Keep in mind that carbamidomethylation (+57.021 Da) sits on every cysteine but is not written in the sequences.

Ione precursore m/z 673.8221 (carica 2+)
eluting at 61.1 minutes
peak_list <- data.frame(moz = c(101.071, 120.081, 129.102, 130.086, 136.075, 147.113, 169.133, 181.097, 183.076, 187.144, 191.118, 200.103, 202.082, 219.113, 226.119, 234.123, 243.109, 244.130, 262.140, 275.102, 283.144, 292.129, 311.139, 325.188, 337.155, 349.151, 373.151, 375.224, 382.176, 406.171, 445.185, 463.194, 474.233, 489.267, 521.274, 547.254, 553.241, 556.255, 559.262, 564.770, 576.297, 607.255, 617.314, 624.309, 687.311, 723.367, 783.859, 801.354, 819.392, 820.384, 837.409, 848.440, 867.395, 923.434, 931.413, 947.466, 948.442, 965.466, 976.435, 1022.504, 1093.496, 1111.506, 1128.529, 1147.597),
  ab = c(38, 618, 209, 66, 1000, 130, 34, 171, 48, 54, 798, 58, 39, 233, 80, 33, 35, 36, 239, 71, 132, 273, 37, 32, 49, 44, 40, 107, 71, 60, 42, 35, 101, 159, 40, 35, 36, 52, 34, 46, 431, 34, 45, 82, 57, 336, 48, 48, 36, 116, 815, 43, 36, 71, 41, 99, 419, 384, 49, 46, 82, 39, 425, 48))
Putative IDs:
1. AFYQNFSNIDK [99%]
PTMs: none
Formula: C62H87N15O19
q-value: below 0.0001
Protein: aspartyl aminopeptidase (KIW84_064832, A0A9D5A9B4)
Protein positions: 519-529
Measured neutral mass: 1345.630 Da
Stretches of unproven order: A1-F2
Matched peaks: 147.113 [y1+], 262.140 [y2+], 375.224 [y3+], 489.267 [y4+], 576.297 [y5+], 723.367 [y6+], 837.409 [y7+], 965.466 [y8+], 1128.529 [y9+], 564.770 [y9++], 219.113 [b2+], 382.176 [b3+], 129.102 [y1-H2O+], 130.086 [y1-NH3+], 244.130 [y2-H2O+], 819.392 [y7-H2O+], 820.384 [y7-NH3+], 947.466 [y8-H2O+], 948.442 [y8-NH3+], 474.233 [y8-H2O++], 1111.506 [y9-NH3+], 556.255 [y9-NH3++], 607.255 [b5-NH3+], 191.118 [a2+], 202.082 [SN internal], 243.109 [QN internal], 283.144 [FY-CO internal], 292.129 [YQ internal], 311.139 [FY internal], 349.151 [NFS internal], 406.171 [YQN internal], 463.194 [NFSN internal], 553.241 [FYQN internal], 101.071 [Imm-Q], 120.081 [Imm-F], 136.075 [Imm-Y]

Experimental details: The sample was taken from Lathyrus oleraceus. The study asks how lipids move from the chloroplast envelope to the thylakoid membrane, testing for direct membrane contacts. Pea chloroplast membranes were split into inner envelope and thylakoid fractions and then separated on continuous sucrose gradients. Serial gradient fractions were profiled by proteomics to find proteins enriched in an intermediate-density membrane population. Protein cleavage by trypsin. The spectra were recorded on Orbitrap Eclipse.